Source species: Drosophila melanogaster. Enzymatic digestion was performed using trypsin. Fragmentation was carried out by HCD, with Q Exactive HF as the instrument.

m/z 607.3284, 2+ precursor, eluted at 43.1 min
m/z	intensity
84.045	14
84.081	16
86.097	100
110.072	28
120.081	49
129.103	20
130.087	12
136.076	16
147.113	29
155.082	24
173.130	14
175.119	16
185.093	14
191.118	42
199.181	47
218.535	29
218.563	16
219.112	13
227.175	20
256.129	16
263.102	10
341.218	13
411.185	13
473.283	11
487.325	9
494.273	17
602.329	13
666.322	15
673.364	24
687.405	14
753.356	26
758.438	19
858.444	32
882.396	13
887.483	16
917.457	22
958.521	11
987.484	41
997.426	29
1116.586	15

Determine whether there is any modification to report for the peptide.
No, nothing to report.

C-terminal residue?
Arginine (R)

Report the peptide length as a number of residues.
11 amino acid residues.

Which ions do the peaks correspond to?
84.045,immonium E-H2O
86.097,immonium L/I
175.119,y1
199.181,a2
227.175,b2
473.283,y4
602.329,y5
673.364,y6
858.444,y8
987.484,y9

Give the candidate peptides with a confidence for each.
ILEGQAEANLR
Confidence: 0.95
Another precursor seems to contribute: PGTAEAAEGGILK (2+), giving y1 147.113, b2 155.082, b3 256.129, y5 487.325, y7 687.405, y8 758.438, y9 887.483, y10 958.521, y12 1116.586